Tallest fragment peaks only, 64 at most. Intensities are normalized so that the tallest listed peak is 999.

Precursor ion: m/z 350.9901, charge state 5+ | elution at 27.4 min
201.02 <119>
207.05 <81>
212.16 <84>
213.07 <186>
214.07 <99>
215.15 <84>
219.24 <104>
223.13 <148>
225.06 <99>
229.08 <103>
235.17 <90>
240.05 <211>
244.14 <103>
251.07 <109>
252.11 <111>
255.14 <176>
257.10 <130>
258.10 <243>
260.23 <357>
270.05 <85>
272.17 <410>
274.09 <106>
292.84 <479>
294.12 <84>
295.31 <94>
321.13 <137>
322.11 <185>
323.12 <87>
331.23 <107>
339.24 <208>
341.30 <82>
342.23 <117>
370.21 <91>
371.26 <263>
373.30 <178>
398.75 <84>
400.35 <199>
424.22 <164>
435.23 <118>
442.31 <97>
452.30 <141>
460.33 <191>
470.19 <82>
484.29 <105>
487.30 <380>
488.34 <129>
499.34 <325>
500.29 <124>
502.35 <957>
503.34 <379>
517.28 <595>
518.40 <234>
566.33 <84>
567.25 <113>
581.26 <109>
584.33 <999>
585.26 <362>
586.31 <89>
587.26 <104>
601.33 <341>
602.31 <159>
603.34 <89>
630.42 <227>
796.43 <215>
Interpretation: VFSNHLEKPDPSKPR - high
Modifications: none
Precursor error: -1.2 ppm
Bonds covered: 6 of 14
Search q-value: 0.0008
Observed mass: 1749.914 Da
Peak assignments: 584.33 [y5], 502.35 [y13 3+], 292.84 [y5 2+], 272.17 [y2], 487.30 [y4], 796.43 [y7], 400.35 [y3], 255.14 [y2-NH3], 488.34 [y4 isotope], 567.25 [b5-H2O or y5-NH3], 566.33 [y5-H2O], 398.75 [y7 2+]

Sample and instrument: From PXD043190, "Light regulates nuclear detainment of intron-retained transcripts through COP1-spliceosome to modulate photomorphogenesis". The sample derives from Arabidopsis thaliana. Conditions of this sample: genotype: DCS5 overexpression (YFP tag); treatment: immunoprecipitation bait DCS5 (YFP tag). Digest: trypsin. Spectra were recorded on Orbitrap Fusion using HCD fragmentation. The fragment scans are low resolution (about ±0.5 m/z).